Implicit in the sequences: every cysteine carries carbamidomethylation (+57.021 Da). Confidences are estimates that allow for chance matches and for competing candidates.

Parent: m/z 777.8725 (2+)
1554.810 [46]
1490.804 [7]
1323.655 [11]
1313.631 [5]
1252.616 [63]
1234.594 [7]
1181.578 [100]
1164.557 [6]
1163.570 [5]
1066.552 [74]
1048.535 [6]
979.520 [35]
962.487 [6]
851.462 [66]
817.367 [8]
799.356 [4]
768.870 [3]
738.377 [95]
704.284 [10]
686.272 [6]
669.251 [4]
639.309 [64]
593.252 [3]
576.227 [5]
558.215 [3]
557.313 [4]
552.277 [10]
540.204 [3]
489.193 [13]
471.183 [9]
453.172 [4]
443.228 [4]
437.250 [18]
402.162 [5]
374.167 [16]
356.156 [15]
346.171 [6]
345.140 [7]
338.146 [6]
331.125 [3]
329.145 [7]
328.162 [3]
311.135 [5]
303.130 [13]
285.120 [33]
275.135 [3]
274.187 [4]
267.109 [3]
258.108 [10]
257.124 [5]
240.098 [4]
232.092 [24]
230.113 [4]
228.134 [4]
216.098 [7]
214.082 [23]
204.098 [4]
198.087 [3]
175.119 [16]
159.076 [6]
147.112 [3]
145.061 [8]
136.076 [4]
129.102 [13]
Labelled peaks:
immonium Y	136.076
b2+	145.061
int(SA)	159.076
y1+	175.119
int(SQ-H2O)	198.087
a3+	204.098
b3-H2O+	214.082
int(SQ)	216.098
int(SAA)	230.113
b3+	232.092
int(AAD)	258.108
y2+	274.187
a4+	275.135
b4-H2O+	285.120
b4+	303.130
int(DSQ)	331.125
int(SAAD)	345.140
a5+	346.171
b5-H2O+	356.156
b5+	374.167
int(ADSQ)	402.162
y3+	437.250
b6-H2O+	471.183
b6+	489.193
y4+	552.277
b7-H2O+	558.215
b7+	576.227
y5+	639.309
b8-H2O+	686.272
b8+	704.284
y6+	738.377
p-H2O++	768.870
b9-H2O+	799.356
b9+	817.367
y7+	851.462
y8-NH3+	962.487
y8+	979.520
y9-H2O+	1048.535
y9+	1066.552
y10-H2O+	1163.570
y10-NH3+	1164.557
y10+	1181.578
y11-H2O+	1234.594
y11+	1252.616
y12+	1323.655
Shortlist:
1. SGSAADSQIVSDYVR, 99%
Error: -1.1 ppm | Intensity explained: 86%

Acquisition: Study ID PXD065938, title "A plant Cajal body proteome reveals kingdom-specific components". The material is from Nicotiana benthamiana. The sample: material: leaf nuclear fractions and isolated Cajal bodies; extract: fluorescence-activated sorted nuclei and particles, crosslink reversed; method: label-free, Orbitrap Exploris 480, top20 HCD; pooled peak list. The peptides result from digestion with trypsin. Fragment peaks have been charge-reduced to 1+ wherever their charge could be determined.